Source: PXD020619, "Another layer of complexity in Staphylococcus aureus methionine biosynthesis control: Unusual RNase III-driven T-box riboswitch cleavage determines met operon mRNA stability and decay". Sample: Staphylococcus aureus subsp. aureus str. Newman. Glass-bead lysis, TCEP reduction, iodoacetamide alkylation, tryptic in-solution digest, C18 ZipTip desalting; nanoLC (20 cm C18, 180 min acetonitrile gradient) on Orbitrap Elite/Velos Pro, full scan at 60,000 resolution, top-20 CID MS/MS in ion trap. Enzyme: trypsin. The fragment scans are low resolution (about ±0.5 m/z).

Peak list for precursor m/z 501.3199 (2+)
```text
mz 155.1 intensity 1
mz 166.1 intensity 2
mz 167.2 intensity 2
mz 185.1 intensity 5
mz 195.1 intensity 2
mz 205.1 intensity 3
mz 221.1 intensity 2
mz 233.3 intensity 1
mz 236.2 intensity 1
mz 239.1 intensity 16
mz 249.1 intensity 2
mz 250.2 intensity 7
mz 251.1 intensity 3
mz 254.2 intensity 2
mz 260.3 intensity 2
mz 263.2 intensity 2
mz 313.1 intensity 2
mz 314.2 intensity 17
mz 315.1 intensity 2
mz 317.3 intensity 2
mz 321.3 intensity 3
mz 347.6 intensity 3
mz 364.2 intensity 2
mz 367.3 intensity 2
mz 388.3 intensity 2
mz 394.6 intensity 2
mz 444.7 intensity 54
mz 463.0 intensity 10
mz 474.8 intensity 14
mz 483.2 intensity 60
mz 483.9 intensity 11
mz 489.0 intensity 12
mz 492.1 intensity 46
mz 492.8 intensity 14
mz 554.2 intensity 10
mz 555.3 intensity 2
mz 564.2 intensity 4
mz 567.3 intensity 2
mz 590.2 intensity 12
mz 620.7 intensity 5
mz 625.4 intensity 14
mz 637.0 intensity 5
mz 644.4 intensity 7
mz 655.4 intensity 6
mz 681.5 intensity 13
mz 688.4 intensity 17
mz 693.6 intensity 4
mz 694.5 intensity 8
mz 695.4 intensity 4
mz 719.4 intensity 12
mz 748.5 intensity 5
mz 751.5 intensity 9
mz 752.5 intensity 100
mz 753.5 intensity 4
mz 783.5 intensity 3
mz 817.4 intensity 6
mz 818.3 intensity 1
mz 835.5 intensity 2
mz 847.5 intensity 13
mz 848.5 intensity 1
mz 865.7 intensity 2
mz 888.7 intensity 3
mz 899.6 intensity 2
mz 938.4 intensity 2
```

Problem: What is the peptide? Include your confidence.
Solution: IK(+8)ANEALVK(+8) (confidence 0.99)

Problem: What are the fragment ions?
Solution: y2 +VK(+8) (254.2), y5 +EAL (567.3), y6 +N (681.5), y7 +A (752.5), y8 +K(+8) (888.7), y8++ (444.7), b2 +IK(+8) (250.2), b3 +A (321.3), b5 +NE (564.2), b7 +AL (748.5), b8 +V (847.5), precursor-H2O++ (492.1), y7 iso1 (753.5), b8 iso1 (848.5)

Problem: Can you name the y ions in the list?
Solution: y2, y5, y6, y7 and y8.

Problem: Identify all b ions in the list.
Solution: b2, b3, b5, b7 and b8.

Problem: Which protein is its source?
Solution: Pyruvate oxidase (poxB, A0A0H3KIX5), residues 4 to 12.